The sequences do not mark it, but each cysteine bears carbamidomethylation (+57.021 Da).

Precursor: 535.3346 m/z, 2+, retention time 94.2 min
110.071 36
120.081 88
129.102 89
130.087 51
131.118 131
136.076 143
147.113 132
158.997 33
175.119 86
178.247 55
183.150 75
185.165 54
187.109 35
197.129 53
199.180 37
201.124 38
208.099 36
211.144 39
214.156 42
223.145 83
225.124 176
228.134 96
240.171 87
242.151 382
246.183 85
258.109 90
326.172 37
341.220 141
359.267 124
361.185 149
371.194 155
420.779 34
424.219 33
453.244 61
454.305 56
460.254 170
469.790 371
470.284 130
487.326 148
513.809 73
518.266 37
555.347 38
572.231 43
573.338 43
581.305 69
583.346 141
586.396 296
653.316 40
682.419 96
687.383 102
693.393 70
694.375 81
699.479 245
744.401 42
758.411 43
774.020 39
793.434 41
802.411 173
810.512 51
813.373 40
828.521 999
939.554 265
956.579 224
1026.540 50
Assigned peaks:
129.102 → y1-H2O
130.087 → y1-NH3
147.113 → y1
214.156 → a2
225.124 → b2-NH3
228.134 → int VQ
242.151 → b2
246.183 → y2
258.109 → int QE
341.220 → int IVQ
359.267 → y3
371.194 → b3
454.305 → int IVQL
469.790 → y8-H2O(2+)
470.284 → y8-NH3(2+)
487.326 → y4
583.346 → b5
586.396 → y5
693.393 → b6-H2O
694.375 → b6-NH3
699.479 → y6
810.512 → y7-H2O
828.521 → y7
939.554 → y8-NH3
956.579 → y8
Top candidate: IQEIVQLVK (confidence 0.99)
Mods: none; Theoretical neutral mass: 1068.6543 Da; Precursor error: +0.3 ppm; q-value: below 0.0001; Source protein: 2-hydroxyacyl-CoA lyase 2 (T26C12.1, O61856); Protein positions: 277-285; Observed mass: 1068.655 Da

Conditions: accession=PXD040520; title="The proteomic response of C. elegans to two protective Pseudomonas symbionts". Source species: Caenorhabditis elegans. Sample details: material: whole body; genotype: wild type; treatment: Escherichia coli OP50 (control); time: 12 h post L4 (young adult); medium: peptone-free medium plates. Digest: trypsin. These are HCD spectra acquired on Orbitrap Fusion Lumos.